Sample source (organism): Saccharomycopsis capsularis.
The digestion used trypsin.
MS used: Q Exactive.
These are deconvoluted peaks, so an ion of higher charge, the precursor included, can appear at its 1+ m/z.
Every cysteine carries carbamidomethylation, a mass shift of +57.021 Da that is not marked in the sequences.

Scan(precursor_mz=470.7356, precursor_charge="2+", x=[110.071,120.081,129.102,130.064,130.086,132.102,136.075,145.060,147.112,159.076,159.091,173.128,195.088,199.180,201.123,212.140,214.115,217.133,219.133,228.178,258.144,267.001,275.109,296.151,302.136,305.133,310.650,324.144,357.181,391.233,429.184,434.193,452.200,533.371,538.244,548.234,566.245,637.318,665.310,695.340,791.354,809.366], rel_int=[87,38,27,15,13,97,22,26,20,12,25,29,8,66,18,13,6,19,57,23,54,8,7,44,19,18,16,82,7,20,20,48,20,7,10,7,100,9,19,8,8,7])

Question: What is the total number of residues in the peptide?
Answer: 8 amino acid residues.

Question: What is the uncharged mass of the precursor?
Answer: A neutral mass of 939.457 Da follows from (m/z − 1.00728) × 2.

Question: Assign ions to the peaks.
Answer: 110.071 Imm-H; 132.102 y1; 145.060 internal GS; 159.091 Imm-W; 201.123 y2-H2O; 219.133 y2; 258.144 y3-H2O; 275.109 b4-NH3²⁺; 296.151 a2; 324.144 b2; 429.184 internal WQN; 434.193 b3-H2O; 452.200 b3; 548.234 b4-H2O; 566.245 b4; 637.318 a5; 665.310 b5; 791.354 b7-H2O; 809.366 b7

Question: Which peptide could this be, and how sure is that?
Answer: {"HWQNVGSL": "99%"}

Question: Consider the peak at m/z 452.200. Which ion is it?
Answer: m/z 452.200, ion b3, the first 3 residues (HWQ), charge 1+.

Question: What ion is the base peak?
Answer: That's b4 at m/z 566.245, in other words the first 4 residues (HWQN), charge 1+.

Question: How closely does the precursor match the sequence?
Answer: Calc. m/z 470.7354, error +0.4 ppm.